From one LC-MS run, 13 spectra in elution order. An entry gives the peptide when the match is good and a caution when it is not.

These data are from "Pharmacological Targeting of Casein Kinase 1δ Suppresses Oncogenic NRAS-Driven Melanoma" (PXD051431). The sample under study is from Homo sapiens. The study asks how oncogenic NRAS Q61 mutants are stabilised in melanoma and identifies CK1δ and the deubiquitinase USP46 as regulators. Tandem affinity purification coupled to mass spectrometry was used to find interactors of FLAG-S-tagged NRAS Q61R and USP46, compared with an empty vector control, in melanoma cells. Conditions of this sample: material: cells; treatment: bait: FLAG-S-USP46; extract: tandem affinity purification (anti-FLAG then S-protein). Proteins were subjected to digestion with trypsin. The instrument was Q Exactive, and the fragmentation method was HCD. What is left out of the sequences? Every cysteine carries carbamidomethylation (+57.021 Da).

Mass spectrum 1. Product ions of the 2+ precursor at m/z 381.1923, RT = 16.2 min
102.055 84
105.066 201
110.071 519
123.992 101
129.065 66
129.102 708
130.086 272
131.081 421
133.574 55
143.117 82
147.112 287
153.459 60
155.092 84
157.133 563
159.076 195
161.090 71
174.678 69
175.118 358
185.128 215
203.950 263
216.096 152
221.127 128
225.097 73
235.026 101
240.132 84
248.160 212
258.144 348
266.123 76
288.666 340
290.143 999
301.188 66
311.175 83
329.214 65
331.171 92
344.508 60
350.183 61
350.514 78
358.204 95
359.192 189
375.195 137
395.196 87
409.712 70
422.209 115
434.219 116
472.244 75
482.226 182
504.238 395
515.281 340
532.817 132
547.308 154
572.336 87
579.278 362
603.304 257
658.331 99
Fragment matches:
102.055 → Imm-E
131.081 → a2+
159.076 → b2+
175.118 → y1+
240.132 → b3-H2O+
258.144 → b3+
375.195 → y3+
504.238 → y4+
603.304 → y5+
Top candidate: SAVEAER
Confidence in the match: low
Lower-ranked matches: nothing close

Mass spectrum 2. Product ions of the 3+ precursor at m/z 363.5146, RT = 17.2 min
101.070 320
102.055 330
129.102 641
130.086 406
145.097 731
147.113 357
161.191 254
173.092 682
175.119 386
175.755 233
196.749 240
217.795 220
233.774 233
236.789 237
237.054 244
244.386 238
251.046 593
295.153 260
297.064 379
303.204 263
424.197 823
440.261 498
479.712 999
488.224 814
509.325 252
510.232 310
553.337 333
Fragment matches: no assignments
Top candidate: no confident match

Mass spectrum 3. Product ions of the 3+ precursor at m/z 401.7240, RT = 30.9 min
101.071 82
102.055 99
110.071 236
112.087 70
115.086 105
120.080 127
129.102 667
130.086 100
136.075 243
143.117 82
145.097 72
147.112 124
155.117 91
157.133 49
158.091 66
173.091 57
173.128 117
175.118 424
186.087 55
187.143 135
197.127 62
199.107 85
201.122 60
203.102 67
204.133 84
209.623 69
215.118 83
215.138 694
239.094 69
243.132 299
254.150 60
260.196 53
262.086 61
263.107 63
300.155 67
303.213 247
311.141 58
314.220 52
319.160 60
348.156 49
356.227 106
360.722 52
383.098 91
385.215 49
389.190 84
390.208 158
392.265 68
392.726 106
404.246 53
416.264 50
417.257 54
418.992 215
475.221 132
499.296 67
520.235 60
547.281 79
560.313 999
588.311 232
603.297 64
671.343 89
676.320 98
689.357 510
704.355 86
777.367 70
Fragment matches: no assignments
Top candidate: no peptide assigned

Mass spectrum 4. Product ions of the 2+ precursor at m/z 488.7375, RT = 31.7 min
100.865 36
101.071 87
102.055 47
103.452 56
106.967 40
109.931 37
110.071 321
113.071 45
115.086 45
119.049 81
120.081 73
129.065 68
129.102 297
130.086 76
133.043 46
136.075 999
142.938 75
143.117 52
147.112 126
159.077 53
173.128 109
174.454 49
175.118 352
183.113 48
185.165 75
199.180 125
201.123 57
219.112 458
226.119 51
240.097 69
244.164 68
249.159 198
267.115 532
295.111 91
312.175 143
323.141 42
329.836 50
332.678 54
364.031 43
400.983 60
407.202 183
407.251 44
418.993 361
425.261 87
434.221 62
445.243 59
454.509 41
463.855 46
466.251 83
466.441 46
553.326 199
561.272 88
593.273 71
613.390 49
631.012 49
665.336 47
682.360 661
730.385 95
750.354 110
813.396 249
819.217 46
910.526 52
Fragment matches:
101.071 → Imm-Q
102.055 → Imm-E
110.071 → Imm-H
136.075 → Imm-Y
175.118 → y1+
267.115 → a2+
295.111 → b2+
312.175 → y2+
332.678 → y5-H2O++
407.202 → y6++
407.251 → y3-H2O+
425.261 → y3+
553.326 → y4+
665.336 → y5-NH3+
682.360 → y5+
813.396 → y6+
Top candidate: YMEQLHR
Confidence in the match: high
Lower-ranked matches: nothing close
Calculated mass: 975.4596 Da
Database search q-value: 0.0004
Residues the ladder does not order: none

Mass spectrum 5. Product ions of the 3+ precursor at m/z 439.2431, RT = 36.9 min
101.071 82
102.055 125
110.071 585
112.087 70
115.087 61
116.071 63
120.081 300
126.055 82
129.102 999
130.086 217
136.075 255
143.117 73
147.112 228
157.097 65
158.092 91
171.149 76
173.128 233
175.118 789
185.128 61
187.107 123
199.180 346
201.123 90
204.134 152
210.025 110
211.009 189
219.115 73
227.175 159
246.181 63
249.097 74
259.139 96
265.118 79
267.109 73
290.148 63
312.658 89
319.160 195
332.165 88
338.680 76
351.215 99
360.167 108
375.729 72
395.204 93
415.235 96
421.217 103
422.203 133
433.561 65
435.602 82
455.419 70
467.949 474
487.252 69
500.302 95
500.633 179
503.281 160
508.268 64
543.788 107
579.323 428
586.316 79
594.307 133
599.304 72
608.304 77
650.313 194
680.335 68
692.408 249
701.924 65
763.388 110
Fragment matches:
102.055 → Imm-E
110.071 → Imm-H
112.087 → Imm-R-NH3
120.081 → Imm-F
158.092 → y1-NH3+
175.118 → y1+
312.658 → b6++
415.235 → y7++
433.561 → p-NH3+++
487.252 → b5+
508.268 → y9++
543.788 → y10++
579.323 → y5+
594.307 → y11++
692.408 → y6+
Top candidate: KTAGEHLGVTFR
Confidence in the match: high
Lower-ranked matches: nothing close
Calculated mass: 1314.7044 Da
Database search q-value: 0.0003
Residues the ladder does not order: G4-E5, G8-F11

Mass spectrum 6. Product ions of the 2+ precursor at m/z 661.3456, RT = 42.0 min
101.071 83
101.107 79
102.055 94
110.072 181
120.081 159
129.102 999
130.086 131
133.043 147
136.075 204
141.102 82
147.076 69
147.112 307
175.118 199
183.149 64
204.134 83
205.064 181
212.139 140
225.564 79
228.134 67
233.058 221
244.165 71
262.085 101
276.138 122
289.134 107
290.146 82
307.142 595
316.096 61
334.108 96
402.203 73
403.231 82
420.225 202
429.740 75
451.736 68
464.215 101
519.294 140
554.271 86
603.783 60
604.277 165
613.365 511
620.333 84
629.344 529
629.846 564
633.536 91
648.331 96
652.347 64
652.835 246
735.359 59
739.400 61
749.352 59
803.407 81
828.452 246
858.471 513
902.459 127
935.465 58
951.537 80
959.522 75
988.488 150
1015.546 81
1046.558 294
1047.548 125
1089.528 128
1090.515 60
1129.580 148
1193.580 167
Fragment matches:
101.107 → a1+
102.055 → Imm-E
129.102 → y1-H2O+
130.086 → y1-NH3+
133.043 → Imm-C(cam)
147.112 → y1+
212.139 → b2-CH4SO+
276.138 → b2+
289.134 → y2-H2O+
307.142 → y2+
402.203 → b7++
420.225 → y3+
429.740 → y7++
451.736 → b8++
464.215 → b4+
519.294 → y4+
629.344 → p-CH4SO++
629.846 → p-CH4SO++ M+1
648.331 → y5+
652.347 → p-H2O++
652.835 → p-NH3++
739.400 → b7-CH4SO+
858.471 → y7+
902.459 → b8+
959.522 → y8+
1015.546 → b9+
1046.558 → y9+
1193.580 → y10+
Top candidate: KM[+15.9949]STPIEVLCK
Confidence in the match: high
Lower-ranked matches: nothing close
Calculated mass: 1320.6781 Da
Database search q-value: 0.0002
Residues the ladder does not order: P5-I6

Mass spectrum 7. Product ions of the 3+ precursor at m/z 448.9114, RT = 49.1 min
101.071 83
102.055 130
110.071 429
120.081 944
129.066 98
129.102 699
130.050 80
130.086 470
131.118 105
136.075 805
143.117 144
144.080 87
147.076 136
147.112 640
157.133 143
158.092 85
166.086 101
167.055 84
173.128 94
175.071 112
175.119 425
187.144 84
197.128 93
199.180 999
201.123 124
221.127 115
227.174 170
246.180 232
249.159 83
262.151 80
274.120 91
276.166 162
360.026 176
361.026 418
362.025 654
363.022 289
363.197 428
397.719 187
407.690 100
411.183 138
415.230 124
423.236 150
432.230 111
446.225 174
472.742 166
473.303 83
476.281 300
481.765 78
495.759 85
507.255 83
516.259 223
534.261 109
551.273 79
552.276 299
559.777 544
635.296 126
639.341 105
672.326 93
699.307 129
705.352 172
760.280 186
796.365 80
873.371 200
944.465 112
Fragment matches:
102.055 → Imm-E
110.071 → Imm-H
120.081 → Imm-F
129.102 → y1-H2O+
130.086 → y1-NH3+
147.112 → y1+
199.180 → a2+
227.174 → b2+
246.180 → y2+
415.230 → y7++
472.742 → y8++
507.255 → y9-H2O++
516.259 → b5+
559.777 → y10++
Top candidate: LISSDGHEFIVK
Confidence in the match: fairly high
Lower-ranked matches: nothing close
Calculated mass: 1343.7085 Da
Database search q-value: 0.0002
Residues the ladder does not order: G6-I10

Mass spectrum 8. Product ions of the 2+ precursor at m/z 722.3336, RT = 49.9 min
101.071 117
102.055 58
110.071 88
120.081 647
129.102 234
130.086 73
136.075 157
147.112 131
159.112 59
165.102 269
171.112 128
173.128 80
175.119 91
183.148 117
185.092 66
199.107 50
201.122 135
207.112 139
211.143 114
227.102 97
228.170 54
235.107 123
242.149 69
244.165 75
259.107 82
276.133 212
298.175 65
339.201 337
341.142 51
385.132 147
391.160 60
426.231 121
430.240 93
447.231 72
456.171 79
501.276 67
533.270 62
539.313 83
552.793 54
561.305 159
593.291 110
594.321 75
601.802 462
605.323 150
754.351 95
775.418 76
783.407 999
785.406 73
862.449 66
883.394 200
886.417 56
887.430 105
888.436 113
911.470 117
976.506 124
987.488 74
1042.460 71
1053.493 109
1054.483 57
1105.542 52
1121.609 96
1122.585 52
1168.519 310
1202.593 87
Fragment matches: no assignments
Top candidate: no confident match

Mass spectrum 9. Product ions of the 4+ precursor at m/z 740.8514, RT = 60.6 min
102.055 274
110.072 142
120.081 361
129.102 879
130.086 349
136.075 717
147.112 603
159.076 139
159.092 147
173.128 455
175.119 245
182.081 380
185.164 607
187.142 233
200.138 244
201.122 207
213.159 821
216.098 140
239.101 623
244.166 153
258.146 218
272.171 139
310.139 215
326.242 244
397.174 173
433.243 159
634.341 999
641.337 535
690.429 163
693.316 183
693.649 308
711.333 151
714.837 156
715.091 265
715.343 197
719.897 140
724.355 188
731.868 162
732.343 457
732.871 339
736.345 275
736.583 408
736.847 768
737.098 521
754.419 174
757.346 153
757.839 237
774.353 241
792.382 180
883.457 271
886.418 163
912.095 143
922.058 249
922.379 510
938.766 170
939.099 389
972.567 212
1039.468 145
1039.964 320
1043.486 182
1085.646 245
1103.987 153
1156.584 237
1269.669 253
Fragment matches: no assignments
Top candidate: not identified

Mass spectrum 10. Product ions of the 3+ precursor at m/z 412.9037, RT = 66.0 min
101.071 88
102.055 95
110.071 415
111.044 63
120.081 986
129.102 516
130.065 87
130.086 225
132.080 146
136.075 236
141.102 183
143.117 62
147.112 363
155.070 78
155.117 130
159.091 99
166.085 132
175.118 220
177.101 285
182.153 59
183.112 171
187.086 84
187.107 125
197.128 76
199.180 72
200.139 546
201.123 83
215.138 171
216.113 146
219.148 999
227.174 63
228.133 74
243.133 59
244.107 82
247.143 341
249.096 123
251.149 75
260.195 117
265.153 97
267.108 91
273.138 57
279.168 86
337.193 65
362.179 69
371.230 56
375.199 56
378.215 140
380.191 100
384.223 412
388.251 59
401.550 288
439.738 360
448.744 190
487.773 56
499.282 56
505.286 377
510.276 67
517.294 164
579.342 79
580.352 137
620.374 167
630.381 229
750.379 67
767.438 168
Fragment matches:
101.071 → Imm-Q
102.055 → Imm-E
110.071 → Imm-H
129.102 → y1-H2O+
130.086 → y1-NH3+
147.112 → y1+
200.139 → a2+
228.133 → b2+
260.195 → y2+
337.193 → y8+++
362.179 → int(LEH-H2O)
371.230 → y3-NH3+
380.191 → int(LEH)
384.223 → y6++
388.251 → y3+
439.738 → y7-H2O++
448.744 → y7++
499.282 → y4-H2O+
505.286 → y8++
517.294 → y4+
630.381 → y5+
767.438 → y6+
Top candidate: NILEHLEQLK
Confidence in the match: high
Lower-ranked matches: nothing close
Calculated mass: 1235.6874 Da
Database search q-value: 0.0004
Residues the ladder does not order: N1-I2

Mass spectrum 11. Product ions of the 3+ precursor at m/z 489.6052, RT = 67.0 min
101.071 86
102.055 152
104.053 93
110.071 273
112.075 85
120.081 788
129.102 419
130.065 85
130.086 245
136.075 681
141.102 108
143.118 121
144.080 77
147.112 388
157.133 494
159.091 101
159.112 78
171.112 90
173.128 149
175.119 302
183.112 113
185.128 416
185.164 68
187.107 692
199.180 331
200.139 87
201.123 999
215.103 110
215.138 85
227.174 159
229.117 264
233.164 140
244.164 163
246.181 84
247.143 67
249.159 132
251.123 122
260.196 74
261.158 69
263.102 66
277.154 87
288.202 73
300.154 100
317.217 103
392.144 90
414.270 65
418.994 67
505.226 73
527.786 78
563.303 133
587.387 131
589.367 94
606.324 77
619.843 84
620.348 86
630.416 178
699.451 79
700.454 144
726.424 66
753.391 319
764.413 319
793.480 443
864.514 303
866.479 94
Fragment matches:
110.071 → Imm-H
120.081 → Imm-F
129.102 → y1-H2O+
130.086 → y1-NH3+
147.112 → y1+
173.128 → y3++
201.123 → a2+
229.117 → b2+
246.181 → y2+
300.154 → int(LAD)
527.786 → y9++
563.303 → y10++
589.367 → y5+
619.843 → y11++
620.348 → y11++ M+1
726.424 → y6+
Top candidate: DILADVNHPFVVK
Confidence in the match: fairly high
Lower-ranked matches: nothing close
Calculated mass: 1465.7929 Da
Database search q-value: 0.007
Residues the ladder does not order: D1-I2, D5-N7, P9-F10
Further peaks fit a co-eluting peptide: IAYSLLGLK (2+), giving b2+ 185.128, y2+ 260.196, y3+ 317.217, y6+ 630.416, y7+ 793.480, y8+ 864.514

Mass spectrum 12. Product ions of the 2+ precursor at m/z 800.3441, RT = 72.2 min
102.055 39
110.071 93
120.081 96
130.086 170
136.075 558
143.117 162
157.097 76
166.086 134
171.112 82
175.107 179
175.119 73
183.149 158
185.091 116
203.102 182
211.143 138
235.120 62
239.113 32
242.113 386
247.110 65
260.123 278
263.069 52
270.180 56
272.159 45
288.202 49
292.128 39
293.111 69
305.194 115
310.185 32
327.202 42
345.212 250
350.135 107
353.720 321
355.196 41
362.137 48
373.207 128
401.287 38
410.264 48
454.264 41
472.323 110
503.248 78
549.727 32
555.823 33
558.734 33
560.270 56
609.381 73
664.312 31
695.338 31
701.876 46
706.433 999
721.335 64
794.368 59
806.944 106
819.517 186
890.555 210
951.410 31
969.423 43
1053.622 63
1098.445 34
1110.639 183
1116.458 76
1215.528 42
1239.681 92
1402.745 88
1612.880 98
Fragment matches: no assignments
Top candidate: not identified
Seems to contain ions of: TTGIVM[+15.9949]DSGDGVTHTVPIYEGYALPHAILR (4+), giving y1+ 175.119, b2+ 203.102, b3+ 260.123, y2+ 288.202, b4+ 373.207, y3+ 401.287, y4+ 472.323, y5+ 609.381, y6+ 706.433, y7+ 819.517, y8+ 890.555, y9+ 1053.622, y10+ 1110.639, y11+ 1239.681, y12+ 1402.745, y14+ 1612.880

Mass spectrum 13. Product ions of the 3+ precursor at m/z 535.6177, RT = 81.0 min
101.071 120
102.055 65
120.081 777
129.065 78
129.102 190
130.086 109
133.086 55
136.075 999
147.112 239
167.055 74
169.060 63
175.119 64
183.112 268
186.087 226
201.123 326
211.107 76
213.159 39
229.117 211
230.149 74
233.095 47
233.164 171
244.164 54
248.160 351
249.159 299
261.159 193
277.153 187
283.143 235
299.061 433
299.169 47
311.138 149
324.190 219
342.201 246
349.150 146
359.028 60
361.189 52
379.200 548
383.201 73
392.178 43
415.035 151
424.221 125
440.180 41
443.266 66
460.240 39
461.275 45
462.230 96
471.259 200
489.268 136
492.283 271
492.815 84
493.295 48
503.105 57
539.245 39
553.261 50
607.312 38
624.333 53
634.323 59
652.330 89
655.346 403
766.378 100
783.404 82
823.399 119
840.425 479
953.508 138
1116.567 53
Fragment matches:
101.071 → Imm-Q
102.055 → a1+
120.081 → Imm-F
129.102 → y1-H2O+
130.086 → y1-NH3+
136.075 → Imm-Y
147.112 → y1+
186.087 → int(GQ)
201.123 → a2+
211.107 → b2-H2O+
213.159 → int(VL)
229.117 → b2+
230.149 → y2-H2O+
233.095 → int(MT)
233.164 → int(LF-CO)
248.160 → y2+
249.159 → int(YL-CO)
261.159 → int(LF)
277.153 → int(YL)
283.143 → int(FY-CO)
299.169 → int(LGQ)
311.138 → int(FY)
324.190 → b3-H2O+
342.201 → b3+
349.150 → int(GQY)
361.189 → y3-H2O+
379.200 → y3+
383.201 → y6-H2O++
424.221 → int(LFY)
461.275 → a4+
462.230 → int(YLGQ)
471.259 → b4-H2O+
489.268 → b4+
492.283 → y4+
624.333 → a5+
634.323 → b5-H2O+
652.330 → b5+
655.346 → y5+
766.378 → y6-NH3+
783.404 → y6+
823.399 → y7-NH3+
840.425 → y7+
953.508 → y8+
1116.567 → y9+
Top candidate: EVLFYLGQYIMTK
Confidence in the match: high
Lower-ranked matches: nothing close
Calculated mass: 1603.8320 Da
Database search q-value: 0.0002
Residues the ladder does not order: E1-V2